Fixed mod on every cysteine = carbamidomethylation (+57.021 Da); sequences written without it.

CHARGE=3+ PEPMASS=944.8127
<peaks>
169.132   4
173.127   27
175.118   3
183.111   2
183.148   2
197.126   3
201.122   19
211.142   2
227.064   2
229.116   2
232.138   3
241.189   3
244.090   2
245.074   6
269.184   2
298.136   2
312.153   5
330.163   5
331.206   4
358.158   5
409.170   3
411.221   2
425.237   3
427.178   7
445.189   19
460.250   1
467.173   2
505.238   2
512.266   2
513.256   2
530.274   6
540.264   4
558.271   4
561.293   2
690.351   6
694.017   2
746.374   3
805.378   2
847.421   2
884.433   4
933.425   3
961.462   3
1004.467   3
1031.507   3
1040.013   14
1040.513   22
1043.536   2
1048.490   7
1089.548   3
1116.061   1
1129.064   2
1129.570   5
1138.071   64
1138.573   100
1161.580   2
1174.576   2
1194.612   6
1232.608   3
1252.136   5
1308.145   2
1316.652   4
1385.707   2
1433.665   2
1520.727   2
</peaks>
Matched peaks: 175.118 y1 +R, 232.138 y2 +G, 331.206 y3 +V, 460.250 y4 +E, 561.293 y5 +T, 746.374 y7 +GQ, 847.421 y8 +T, 961.462 y9 +N, 1048.490 y10 +S, 1161.580 y11 +L, 1232.608 y12 +A, 1040.013 y20 2+, 1089.548 y21 2+ +V, 1138.071 y22 2+ +P, 1194.612 y23 2+ +L, 1252.136 y24 2+ +D, 1316.652 y25 2+ +E, 201.122 b2 +SI, 330.163 b3 +E, 445.189 b4 +D, 558.271 b5 +L, 1031.507 y20-NH3 2+, 1129.064 y22-H2O 2+, 1129.570 y22-NH3 2+, 1308.145 y25-NH3 2+, 183.111 b2-H2O, 312.153 b3-H2O, 427.178 b4-H2O, 540.264 b5-H2O, 173.127 a2, 530.274 a5, 169.132 internal-PV-CO, 183.148 internal-LP-CO, 197.126 internal-PV, 211.142 internal-LP, 227.064 internal-ED-H2O, 229.116 internal-DL, 245.074 internal-ED, 358.158 internal-IED, 425.237 internal-DLPV, 1040.513 y20 2+ iso1, 1138.573 y22 2+ iso1
Best hit: SIEDLPVPVDILSAEALSNTGQTEVGR with a sodium ion in place of a proton (+21.982 Da) (unlocalised)
Assignment confidence: 0.90

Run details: Peptides were generated by digestion with trypsin. Fragment spectra were generated by HCD and measured on Q Exactive.